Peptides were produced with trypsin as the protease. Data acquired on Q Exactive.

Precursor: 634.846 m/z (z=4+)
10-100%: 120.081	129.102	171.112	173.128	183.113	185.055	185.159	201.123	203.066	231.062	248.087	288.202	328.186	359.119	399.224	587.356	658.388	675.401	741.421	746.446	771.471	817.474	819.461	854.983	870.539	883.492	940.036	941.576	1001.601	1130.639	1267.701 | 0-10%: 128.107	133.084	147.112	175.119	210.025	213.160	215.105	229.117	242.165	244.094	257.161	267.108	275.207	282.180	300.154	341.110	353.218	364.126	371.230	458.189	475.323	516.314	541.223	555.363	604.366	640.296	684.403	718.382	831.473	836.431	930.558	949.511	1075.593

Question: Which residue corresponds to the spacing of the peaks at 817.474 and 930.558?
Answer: The gap amounts to 113.084; the matching residue is leucine or isoleucine (L/I) at residue mass 113.084.

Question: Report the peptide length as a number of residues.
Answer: The peptide has 25 residues.

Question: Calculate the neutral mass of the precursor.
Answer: (m/z − 1.00728) × 4 = 2535.355 Da.

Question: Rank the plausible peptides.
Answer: DDQVTVIGAGVTLHEALAAAESLKK (0.99)

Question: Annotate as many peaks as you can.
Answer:
129.102,y1-H2O
147.112,y1
171.112,internal IG
173.128,internal VT-CO
183.113,internal VT-H2O
201.123,internal VT
203.066,a2
213.160,internal VI
231.062,b2
244.094,internal DQ
267.108,internal HE
275.207,y2
341.110,b3-H2O
359.119,b3
371.230,internal TVIG
458.189,b4
475.323,y4
541.223,b5-H2O
604.366,y5
640.296,b6-H2O
675.401,y6
741.421,y14++
746.446,y7
817.474,y8
819.461,y16++
854.983,y17++
883.492,y18++
930.558,y9
940.036,y19++
1001.601,y10
1130.639,y11
1267.701,y12

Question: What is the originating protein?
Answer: Transketolase (Tkt, P40142), residues 500 to 524.

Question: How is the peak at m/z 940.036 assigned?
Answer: m/z 940.036 is y19++: the last 19 residues (IGAGVTLHEALAAAESLKK), charge 2+.

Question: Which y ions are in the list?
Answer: y1, y2, y4, y5, y6, y7, y8, y9, y10, y11, y12, y14, y16, y17, y18 and y19.